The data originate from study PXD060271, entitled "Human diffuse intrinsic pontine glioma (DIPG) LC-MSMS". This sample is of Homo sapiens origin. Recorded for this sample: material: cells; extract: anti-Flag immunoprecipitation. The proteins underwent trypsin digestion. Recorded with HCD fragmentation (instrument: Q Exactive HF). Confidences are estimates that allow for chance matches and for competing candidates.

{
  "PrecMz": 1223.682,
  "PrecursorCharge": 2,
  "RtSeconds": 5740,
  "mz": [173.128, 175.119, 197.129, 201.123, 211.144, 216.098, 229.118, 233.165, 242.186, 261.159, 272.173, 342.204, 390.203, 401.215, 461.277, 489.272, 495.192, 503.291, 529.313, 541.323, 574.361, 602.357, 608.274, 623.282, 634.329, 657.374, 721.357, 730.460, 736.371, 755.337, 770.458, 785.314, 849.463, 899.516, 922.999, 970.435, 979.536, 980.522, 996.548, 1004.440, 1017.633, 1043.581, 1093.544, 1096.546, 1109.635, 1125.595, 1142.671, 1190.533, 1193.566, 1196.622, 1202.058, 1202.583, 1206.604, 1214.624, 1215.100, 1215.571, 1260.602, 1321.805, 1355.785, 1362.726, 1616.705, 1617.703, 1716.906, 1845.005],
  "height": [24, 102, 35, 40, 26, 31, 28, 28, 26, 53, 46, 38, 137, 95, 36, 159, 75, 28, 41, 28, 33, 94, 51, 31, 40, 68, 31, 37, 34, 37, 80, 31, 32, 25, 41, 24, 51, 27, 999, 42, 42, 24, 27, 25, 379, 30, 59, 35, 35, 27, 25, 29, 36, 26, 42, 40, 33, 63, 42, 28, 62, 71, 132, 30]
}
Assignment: FLEVIKPFC[Trioxidation]VILPEIQKPER (strong)
Calculated mass: 2445.3342 Da
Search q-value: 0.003
Protein match: Protein transport protein Sec61 subunit alpha isoform 1 (SEC61A1, P61619)
Organism: Homo sapiens
Assigned peaks: 996.548 (y8), 1109.635 (y9), 489.272 (b4), 390.203 (b3), 1716.906 (y14), 175.119 (y1), 401.215 (y3), 602.357 (b5), 770.458 (y6), 495.192 (int(PFC[Trioxidation]V)), 657.374 (y5), 1321.805 (y11), 261.159 (b2), 979.536 (y16(2+)), 608.274 (int(PFC[Trioxidation]VI)), 922.999 (y15(2+)), 529.313 (y4), 201.123 (int(EV-CO)), 342.204 (int(LEV)), 730.460 (b6), 461.277 (a4), 574.361 (a5), 721.357 (int(PFC[Trioxidation]VIL)), 1845.005 (y15), 229.118 (int(EV)), 233.165 (a2), 242.186 (int(IK)), 211.144 (int(LP))